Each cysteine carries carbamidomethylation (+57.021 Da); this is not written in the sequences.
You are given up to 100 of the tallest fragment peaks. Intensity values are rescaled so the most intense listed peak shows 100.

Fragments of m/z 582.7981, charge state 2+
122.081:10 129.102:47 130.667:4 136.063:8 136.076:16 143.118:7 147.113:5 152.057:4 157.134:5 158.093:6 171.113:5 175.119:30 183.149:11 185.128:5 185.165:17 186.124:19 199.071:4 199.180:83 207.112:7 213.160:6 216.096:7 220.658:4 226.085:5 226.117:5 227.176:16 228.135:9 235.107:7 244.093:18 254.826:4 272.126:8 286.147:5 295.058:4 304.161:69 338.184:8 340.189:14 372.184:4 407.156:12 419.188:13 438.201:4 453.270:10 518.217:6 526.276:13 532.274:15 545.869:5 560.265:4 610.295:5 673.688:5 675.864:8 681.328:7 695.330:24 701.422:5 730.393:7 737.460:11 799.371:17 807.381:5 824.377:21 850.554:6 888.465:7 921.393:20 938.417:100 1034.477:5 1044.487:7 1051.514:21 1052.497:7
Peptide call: IINEYIDER
Estimated confidence: 99%
Modified residues: none; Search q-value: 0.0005; Protein: Stringent starvation protein A (sspA, Q1LIC7); Protein's organism: Cupriavidus metallidurans; Precursor neutral mass: 1163.582 Da; Termini: one end was not made by the enzyme
Marked peaks: y1 = 175.119 | y2 = 304.161 | y3 = 419.188 | y4 = 532.274 | y5 = 695.330 | y6 = 824.377 | y7 = 938.417 | y8 = 1051.514 | b2 = 227.176 | y1-17 = 158.093 | y2-18 = 286.147 | y7-17 = 921.393 | y8-17 = 1034.477 | a2 = 199.180 | internal NE-28 = 216.096 | internal IN = 228.135 | internal NE = 244.093 | internal NEY = 407.156 | imm(Y) = 136.076

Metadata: In terms of species, the sample is from Cupriavidus metallidurans CH34. Sample conditions: medium: Tris-buffered mineral salt medium with sodium gluconate. Digest: trypsin. Spectra from Orbitrap Exploris 480, fragmentation method HCD.